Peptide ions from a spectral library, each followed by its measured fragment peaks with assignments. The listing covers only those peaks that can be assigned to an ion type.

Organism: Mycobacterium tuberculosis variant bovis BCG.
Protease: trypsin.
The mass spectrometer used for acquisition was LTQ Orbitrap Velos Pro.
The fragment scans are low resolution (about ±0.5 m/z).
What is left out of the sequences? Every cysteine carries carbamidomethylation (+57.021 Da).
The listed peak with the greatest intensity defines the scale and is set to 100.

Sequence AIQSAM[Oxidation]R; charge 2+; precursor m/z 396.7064
(157.0,25) y1-H2O or a2
(175.1,5) y1
(185.0,30) b2
(295.8,23) y5-H2O^2+
(304.6,65) y5^2+
(313.2,25) b3
(322.1,13) y2
(382.1,4) b4-H2O
(387.8,59) parent-H2O^2+
(453.2,3) b5-H2O
(471.3,3) b5
(480.2,60) y4
(481.2,7) y4 isotope
(608.2,100) y5
(609.3,19) y5 isotope
(618.2,4) b6
Probability correct: 98%

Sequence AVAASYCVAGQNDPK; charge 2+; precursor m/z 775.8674
(242.1,4) b3
(244.1,17) y2
(313.1,6) b4
(359.2,6) y3
(400.2,5) b5
(473.2,16) y4
(545.3,13) b6-H2O
(563.2,10) b6
(601.2,9) y5
(641.3,11) y6-NH3
(655.5,13) y12^2+
(658.3,100) y6
(659.3,15) y6 isotope
(682.0,11) y13-H2O^2+
(690.9,35) y13^2+
(705.2,11) b7-H2O
(712.3,10) y7-NH3
(713.3,5) y7-NH3 isotope
(723.2,14) b7
(729.3,69) y7
(730.3,13) y7 isotope
(740.3,4) y14^2+
(767.0,6) parent-H2O^2+
(794.3,4) a8
(804.3,19) b8-H2O
(822.4,19) b8
(828.4,28) y8
(829.3,8) y8 isotope
(875.3,17) b9-H2O
(876.3,5) b9-H2O isotope
(893.3,33) b9
(894.4,11) b9 isotope
(950.5,7) b10
(971.5,4) y9-NH3
(988.4,60) y9
(989.4,18) y9 isotope
(1078.5,14) b11
(1079.5,4) b11 isotope
(1151.5,25) y10
(1152.5,11) y10 isotope
(1192.5,11) b12
(1193.5,5) b12 isotope
(1238.5,28) y11
(1239.6,10) y11 isotope
(1289.5,5) b13-H2O
(1290.5,7) b13-NH3
(1307.5,42) b13
(1308.5,17) b13 isotope
Probability correct: 99%